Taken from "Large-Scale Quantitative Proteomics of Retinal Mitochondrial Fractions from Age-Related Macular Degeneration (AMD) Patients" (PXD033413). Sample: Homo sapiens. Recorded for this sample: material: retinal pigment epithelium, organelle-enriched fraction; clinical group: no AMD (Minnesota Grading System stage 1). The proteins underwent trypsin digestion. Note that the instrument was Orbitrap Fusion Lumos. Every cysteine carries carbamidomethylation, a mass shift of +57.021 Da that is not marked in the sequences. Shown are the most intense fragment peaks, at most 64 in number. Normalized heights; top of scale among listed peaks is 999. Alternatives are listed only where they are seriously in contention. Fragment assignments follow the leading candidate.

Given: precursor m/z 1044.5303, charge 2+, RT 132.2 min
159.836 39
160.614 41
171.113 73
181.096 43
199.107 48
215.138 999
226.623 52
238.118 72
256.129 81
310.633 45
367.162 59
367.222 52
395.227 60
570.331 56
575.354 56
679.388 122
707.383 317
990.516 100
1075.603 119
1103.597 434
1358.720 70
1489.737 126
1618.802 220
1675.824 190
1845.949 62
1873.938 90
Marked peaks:
ion	m/z
y2	215.138
b7	707.383
b9	990.516
b10	1103.597
b13	1358.720
b15	1618.802
b16	1675.824
b18	1873.938
y4-H2O	395.227
a7	679.388
a10	1075.603
LG internal	171.113
PT-H2O internal	181.096
PT internal	199.107
PSA-H2O internal	238.118
PSA internal	256.129
Putative peptide: SAQLGLHPWLPSAMEGPTPV
Probability correct: 90%
Elemental formula: C95H146N24O27S; Precursor error: -2.4 ppm; Bond coverage: 7 of 19; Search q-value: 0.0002; From protein: NADH-ubiquinone oxidoreductase chain 5 (MT-ND5, P03915); Location: 224-243; Precursor neutral mass: 2087.046 Da